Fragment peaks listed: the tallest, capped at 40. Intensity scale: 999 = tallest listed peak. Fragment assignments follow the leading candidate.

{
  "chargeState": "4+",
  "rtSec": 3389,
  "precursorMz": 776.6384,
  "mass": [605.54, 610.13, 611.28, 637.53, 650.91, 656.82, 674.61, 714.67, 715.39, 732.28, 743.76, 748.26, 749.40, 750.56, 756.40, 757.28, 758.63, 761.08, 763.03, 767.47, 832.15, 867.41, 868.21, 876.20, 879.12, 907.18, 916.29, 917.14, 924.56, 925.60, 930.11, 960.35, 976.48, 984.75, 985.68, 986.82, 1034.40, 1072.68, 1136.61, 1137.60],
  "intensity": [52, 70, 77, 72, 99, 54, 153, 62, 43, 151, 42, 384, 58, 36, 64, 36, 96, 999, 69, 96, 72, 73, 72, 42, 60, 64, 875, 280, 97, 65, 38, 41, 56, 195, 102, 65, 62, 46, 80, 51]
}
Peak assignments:
674.61 y11^2
732.28 y12^2
832.15 y14^2
867.41 y15^2
916.29 y16^2
984.75 y17^2
924.56 b7
1136.61 b9
879.12 b15^2
650.91 y17-H2O^3
925.60 b7 iso1
1137.60 b9 iso1
Ranked matches:
1) DRDYINM[+15.9949]IVHPAVTDEGTLIENRYPR, probability 90%
Modifications: oxidation on M7
Share of listed intensity explained: 38%
Bond coverage: 7 of 25
Measured neutral mass: 3102.524 Da

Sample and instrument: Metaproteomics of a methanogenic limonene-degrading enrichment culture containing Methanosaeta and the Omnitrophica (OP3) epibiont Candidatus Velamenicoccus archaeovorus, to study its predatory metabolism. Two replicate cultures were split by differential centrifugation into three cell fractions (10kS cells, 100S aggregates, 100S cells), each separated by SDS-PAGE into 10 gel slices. The sample: run type: fraction series; organism: Methanosaeta and Candidatus Velamenicoccus archaeovorus (enrichment culture); material: cells; medium: methanogenic medium with limonene as carbon source; extract: 10 000 S pellet (10kS cells); fraction: gel slice 01. The protease used was trypsin. Spectra were recorded on LTQ Orbitrap Velos using CID fragmentation. Low-resolution MS/MS; allow 0.5 m/z on fragment masses.